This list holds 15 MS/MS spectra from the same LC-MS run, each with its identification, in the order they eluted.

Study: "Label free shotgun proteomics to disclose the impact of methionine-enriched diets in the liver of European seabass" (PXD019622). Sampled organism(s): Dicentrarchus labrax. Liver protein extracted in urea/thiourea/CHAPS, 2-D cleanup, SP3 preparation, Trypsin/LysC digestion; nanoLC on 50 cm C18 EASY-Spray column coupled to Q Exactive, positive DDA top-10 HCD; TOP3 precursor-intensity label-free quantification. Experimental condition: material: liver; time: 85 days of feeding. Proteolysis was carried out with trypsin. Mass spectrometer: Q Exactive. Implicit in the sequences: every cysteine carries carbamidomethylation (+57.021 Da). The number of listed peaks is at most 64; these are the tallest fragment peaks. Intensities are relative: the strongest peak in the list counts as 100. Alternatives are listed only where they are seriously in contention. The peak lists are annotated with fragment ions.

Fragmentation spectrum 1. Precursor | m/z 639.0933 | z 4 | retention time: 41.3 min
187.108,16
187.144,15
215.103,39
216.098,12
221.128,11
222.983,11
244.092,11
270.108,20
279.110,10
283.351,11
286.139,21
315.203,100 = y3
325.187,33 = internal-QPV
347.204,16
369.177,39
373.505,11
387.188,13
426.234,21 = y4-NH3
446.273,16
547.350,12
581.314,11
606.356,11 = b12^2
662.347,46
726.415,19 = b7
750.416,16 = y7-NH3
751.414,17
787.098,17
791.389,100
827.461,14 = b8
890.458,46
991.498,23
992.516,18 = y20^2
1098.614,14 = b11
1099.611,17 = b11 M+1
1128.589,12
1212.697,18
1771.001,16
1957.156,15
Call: KKPSEGVTLTGISQTGSDQPVQPAK
Confidence: fairly confident
Modified residues: none
Intensity explained: 30%
Looks chimeric with: VDATVESEVATR (2+, m/z 638.82): b2 215.103, b3 286.139, y3 347.204, b4 387.188, y4 446.273, y6 662.347, y7 791.389, y8 890.458, y9 991.498

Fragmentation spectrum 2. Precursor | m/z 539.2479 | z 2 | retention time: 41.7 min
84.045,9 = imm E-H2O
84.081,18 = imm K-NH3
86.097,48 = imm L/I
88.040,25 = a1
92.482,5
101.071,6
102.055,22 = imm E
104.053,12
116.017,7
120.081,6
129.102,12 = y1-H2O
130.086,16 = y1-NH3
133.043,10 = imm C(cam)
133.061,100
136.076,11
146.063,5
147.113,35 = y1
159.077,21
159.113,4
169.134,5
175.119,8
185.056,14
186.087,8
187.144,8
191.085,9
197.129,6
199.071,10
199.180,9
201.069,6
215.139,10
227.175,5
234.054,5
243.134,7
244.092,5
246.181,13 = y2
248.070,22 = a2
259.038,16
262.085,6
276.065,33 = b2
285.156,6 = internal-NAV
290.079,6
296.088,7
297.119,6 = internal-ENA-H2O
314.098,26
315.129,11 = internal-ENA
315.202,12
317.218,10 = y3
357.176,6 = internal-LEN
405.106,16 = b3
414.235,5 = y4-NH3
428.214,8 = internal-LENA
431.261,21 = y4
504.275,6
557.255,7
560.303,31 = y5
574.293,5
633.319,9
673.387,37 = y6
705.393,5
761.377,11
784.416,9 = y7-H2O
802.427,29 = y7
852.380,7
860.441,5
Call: DCELENAVK
Confidence: confident
Modified residues: only the fixed ones
Intensity explained: 52%

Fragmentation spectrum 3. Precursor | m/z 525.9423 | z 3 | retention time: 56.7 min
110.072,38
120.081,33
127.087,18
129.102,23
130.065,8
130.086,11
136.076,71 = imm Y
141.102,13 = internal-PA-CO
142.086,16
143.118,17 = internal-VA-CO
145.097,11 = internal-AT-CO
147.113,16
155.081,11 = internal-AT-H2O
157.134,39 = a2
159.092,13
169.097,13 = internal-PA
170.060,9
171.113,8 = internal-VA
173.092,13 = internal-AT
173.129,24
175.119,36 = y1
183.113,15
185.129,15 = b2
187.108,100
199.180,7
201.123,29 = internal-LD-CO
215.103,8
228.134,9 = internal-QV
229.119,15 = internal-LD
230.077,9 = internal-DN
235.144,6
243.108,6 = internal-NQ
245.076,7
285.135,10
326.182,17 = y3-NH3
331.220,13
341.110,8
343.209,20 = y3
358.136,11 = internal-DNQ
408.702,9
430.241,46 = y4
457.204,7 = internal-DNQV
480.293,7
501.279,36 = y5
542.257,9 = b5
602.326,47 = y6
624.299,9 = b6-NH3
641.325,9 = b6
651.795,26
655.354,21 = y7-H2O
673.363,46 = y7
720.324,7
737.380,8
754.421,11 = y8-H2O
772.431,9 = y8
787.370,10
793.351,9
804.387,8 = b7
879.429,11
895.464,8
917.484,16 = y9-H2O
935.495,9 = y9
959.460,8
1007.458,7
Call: ALDNQVYVATASPAR
Confidence: confident
Modified residues: none
Intensity explained: 57%

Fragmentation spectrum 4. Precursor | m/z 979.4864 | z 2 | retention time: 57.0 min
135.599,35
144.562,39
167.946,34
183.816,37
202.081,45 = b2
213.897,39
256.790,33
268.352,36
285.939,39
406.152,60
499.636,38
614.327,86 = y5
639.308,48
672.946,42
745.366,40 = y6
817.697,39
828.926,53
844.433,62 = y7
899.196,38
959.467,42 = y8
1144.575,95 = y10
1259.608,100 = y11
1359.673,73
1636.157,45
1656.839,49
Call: SNTPTVVDGKDVMPEVNR
Confidence: fairly confident
Modified residues: none
Intensity explained: 38%

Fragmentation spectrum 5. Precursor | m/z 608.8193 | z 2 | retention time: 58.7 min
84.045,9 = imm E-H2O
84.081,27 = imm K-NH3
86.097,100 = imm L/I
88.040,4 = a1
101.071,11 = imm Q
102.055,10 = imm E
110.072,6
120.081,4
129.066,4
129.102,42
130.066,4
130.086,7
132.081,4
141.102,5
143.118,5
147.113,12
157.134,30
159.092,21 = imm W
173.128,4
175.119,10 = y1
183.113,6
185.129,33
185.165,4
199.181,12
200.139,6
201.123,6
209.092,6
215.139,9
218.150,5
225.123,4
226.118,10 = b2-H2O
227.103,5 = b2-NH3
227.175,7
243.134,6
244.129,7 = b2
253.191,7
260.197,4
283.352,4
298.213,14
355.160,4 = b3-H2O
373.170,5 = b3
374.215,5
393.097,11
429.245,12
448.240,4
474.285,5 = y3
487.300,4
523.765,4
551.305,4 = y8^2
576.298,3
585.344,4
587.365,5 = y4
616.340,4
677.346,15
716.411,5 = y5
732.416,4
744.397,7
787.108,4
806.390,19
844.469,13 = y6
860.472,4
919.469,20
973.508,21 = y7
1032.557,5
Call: DKEQELLWR
Confidence: confident
Modified residues: none
Intensity explained: 42%
Looks chimeric with: LALLETQTEAK (2+, m/z 608.84): y1 147.113, b2 185.129, y2 218.150, b3 298.213, y4 448.240, y5 576.298, y6 677.346, y7 806.390, y8 919.469, y9 1032.557

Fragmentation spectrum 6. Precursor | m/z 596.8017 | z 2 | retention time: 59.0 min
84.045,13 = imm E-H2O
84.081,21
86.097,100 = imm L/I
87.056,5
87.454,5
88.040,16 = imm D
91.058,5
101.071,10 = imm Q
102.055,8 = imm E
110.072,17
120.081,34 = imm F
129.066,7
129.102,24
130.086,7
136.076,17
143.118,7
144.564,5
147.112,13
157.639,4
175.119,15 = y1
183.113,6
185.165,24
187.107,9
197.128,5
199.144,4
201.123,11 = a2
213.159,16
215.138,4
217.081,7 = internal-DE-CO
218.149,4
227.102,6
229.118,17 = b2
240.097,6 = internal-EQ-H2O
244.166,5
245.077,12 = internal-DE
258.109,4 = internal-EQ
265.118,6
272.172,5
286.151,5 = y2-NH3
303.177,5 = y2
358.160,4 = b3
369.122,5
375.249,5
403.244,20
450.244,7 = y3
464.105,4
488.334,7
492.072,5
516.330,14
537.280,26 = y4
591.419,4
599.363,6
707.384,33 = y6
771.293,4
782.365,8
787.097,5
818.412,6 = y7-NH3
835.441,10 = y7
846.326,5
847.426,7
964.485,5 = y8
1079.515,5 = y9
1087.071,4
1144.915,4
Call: LDEQGLSFQR
Confidence: confident
Modified residues: none
Intensity explained: 52%

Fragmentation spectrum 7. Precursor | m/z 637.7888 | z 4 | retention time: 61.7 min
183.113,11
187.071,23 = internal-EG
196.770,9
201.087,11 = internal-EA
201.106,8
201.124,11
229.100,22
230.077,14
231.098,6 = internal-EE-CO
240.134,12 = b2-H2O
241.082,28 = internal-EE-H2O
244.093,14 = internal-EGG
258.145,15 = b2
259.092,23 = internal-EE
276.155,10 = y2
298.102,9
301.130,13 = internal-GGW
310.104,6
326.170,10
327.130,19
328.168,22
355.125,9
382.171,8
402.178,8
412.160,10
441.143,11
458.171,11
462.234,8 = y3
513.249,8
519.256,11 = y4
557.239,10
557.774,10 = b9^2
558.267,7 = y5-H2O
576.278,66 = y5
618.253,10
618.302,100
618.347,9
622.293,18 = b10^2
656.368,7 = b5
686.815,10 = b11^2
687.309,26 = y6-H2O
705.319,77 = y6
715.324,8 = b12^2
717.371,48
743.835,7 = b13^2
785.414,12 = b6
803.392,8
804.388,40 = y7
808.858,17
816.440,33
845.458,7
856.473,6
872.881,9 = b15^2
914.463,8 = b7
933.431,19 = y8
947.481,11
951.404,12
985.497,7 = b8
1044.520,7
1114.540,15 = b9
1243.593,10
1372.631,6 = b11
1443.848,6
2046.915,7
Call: KERLEEEAEEEGGEEVEGGWEK
Confidence: confident
Modified residues: none
Intensity explained: 51%

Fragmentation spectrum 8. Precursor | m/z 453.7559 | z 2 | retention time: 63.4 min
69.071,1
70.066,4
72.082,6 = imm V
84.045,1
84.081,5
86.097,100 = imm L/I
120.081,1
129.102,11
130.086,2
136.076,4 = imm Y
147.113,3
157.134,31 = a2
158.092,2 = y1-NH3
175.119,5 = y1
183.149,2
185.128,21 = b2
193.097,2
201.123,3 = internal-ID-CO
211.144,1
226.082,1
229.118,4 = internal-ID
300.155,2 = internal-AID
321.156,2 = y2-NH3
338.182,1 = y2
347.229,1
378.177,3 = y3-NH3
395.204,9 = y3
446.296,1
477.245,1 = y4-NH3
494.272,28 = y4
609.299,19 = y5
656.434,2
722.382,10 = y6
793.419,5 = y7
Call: LAIDVGYR
Confidence: confident
Modified residues: none
Intensity explained: 87%

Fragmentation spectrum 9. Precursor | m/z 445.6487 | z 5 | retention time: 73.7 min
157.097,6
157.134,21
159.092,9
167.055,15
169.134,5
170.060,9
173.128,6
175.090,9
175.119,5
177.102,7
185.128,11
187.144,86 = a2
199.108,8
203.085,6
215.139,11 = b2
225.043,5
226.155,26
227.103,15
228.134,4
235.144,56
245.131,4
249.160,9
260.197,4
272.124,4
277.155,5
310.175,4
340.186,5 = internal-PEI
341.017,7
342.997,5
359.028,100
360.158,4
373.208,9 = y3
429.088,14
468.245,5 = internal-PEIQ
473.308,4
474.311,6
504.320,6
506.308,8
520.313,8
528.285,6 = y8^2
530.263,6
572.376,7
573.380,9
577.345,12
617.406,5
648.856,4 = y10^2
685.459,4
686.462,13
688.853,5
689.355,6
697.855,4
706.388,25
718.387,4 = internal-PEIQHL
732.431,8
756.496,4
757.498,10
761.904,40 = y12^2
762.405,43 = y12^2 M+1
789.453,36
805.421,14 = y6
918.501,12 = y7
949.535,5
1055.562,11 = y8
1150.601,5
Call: TLYVPKPEIQHLFREPEK
Confidence: fairly confident
Modified residues: none
Intensity explained: 30%
Looks chimeric with: VGDIMIIK (2+, m/z 444.76): b2 157.097, y2 260.197, b3 272.124, y4 504.320, y5 617.406, y6 732.431, y7 789.453

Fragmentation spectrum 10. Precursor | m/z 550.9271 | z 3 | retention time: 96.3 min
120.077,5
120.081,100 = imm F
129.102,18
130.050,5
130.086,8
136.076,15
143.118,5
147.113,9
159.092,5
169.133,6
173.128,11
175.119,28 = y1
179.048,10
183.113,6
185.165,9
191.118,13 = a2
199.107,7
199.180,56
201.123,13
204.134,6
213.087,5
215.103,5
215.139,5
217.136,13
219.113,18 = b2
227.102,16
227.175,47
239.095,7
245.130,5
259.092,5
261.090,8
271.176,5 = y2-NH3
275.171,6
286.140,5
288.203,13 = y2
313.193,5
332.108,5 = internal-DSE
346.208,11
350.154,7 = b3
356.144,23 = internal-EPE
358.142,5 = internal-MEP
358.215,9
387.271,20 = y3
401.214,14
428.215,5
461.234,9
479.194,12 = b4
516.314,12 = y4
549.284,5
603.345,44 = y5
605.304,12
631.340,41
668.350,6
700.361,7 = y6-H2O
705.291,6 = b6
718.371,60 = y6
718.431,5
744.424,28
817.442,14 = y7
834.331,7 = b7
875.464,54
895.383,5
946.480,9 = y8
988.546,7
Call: FAMEPEEVDSEVLR
Confidence: confident
Modified residues: none
Intensity explained: 43%
Looks chimeric with: ILMLGLDAAGK (2+, m/z 551.32): y1 147.113, y2 204.134, b2 227.175, y3 275.171, y4 346.208, b3 358.215, y5 461.234, y7 631.340, y8 744.424, y9 875.464, y10 988.546

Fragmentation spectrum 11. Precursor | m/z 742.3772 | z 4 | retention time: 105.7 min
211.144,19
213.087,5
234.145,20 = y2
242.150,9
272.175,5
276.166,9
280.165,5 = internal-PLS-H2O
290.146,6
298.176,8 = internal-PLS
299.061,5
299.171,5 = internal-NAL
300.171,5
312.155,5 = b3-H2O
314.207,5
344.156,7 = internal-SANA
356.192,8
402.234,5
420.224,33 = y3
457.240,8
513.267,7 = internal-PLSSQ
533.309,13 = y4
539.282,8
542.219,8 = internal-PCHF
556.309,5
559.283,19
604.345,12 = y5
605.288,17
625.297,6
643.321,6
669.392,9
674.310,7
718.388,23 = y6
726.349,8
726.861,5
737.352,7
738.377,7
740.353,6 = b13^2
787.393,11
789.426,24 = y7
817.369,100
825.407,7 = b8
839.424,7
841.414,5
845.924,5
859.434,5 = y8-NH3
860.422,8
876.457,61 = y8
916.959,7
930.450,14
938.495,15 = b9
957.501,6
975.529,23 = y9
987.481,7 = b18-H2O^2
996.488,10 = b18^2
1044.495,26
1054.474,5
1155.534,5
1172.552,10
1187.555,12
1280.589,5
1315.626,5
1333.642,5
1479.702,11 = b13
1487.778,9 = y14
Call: VTEGSTIHLPCHFPLSSQVSANALWSK
Confidence: fairly confident
Modified residues: only the fixed ones
Intensity explained: 43%

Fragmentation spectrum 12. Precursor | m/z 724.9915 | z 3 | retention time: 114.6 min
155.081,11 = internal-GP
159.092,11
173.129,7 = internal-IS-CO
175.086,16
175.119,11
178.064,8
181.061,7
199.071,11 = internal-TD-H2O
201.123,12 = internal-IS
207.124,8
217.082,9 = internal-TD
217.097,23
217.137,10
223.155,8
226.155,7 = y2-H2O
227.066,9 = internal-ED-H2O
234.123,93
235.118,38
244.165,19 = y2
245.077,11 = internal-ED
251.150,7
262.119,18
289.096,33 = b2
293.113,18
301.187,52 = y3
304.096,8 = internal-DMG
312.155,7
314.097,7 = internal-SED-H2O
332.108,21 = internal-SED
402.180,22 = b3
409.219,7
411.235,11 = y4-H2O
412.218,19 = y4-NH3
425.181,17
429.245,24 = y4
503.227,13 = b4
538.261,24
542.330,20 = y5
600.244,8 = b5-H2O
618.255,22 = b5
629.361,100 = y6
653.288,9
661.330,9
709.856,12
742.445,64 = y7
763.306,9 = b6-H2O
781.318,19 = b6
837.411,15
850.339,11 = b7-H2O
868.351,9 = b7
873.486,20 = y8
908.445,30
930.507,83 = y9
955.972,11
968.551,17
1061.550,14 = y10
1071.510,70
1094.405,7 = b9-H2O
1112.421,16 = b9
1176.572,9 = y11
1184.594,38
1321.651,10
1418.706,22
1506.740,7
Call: CQLTDYSEDMGMISIQGPK
Confidence: confident
Modified residues: only the fixed ones
Intensity explained: 55%
Looks chimeric with: NFYELSPHIYALADEAYR (3+, m/z 724.69): y1 175.119, b2 262.119, y3 409.219, b3 425.181, y4 538.261, y5 653.288, y7 837.411, y8 908.445, y9 1071.510, y10 1184.594, y11 1321.651, y12 1418.706

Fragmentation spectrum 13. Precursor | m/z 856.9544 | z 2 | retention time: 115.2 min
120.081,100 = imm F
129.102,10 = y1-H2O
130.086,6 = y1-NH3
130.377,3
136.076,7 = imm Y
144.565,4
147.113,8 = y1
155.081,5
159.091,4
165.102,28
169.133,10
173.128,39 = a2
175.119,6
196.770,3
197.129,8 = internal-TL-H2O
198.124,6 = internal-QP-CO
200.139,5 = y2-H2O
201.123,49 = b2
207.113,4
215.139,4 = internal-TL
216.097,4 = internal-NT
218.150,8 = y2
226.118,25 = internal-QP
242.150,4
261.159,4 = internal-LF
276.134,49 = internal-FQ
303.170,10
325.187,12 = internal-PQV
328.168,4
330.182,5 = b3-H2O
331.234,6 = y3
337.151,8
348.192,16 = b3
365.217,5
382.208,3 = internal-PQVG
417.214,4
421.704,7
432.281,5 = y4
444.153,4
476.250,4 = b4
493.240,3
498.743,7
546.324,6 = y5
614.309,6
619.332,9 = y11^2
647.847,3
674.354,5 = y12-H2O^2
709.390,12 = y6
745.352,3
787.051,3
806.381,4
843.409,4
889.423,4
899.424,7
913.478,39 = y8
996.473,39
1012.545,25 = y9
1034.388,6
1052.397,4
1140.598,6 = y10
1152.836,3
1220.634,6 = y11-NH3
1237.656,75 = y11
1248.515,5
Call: SLFQPQVGFYNTLAK
Confidence: confident
Modified residues: none
Intensity explained: 72%

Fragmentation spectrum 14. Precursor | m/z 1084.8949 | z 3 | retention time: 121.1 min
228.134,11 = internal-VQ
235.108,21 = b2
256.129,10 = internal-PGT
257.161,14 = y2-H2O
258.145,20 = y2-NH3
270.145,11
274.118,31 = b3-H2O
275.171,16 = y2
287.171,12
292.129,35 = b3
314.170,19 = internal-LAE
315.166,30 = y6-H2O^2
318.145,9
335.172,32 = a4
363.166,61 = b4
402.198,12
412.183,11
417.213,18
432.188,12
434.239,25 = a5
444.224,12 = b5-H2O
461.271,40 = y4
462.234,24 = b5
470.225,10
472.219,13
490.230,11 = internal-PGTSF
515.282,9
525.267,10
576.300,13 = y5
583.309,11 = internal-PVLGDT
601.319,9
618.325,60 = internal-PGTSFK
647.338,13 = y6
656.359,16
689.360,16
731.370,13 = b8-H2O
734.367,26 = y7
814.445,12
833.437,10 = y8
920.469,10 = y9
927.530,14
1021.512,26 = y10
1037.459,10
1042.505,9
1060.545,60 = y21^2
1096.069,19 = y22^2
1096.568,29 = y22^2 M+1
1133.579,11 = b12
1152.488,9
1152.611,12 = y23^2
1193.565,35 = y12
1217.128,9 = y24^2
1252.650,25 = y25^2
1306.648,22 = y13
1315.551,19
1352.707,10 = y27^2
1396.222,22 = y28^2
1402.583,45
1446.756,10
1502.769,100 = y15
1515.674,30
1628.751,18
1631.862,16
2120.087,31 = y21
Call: FSGAVSSLAELAPGTSFKPVLGDTSVSADSVQK
Confidence: confident
Modified residues: none
Intensity explained: 73%

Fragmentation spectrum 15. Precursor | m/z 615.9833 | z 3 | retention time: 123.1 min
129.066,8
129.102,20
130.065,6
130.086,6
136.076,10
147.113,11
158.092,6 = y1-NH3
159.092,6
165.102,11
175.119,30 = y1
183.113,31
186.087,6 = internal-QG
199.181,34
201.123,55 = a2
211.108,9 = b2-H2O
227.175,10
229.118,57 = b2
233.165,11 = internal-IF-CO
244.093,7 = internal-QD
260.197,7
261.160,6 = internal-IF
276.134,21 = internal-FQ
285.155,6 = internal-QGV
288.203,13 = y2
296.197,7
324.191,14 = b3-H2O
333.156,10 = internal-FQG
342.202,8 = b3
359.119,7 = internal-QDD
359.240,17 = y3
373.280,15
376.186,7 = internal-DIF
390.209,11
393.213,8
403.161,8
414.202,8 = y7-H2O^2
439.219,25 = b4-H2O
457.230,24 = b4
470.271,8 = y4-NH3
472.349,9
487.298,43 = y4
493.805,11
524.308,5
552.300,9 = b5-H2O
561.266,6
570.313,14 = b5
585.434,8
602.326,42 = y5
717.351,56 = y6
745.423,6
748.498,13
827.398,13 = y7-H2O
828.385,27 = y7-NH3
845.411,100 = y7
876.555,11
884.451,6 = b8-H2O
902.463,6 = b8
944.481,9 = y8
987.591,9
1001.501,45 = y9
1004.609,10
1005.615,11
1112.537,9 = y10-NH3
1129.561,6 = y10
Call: EVIDIFQGVQDDQALR
Confidence: confident
Modified residues: none
Intensity explained: 71%
Looks chimeric with: LLQQYLVLLK (2+, m/z 615.90): y1 147.113, b2 227.175, y2 260.197, y3 373.280, y4 472.349, y5 585.434, y6 748.498, y7 876.555, y8 1004.609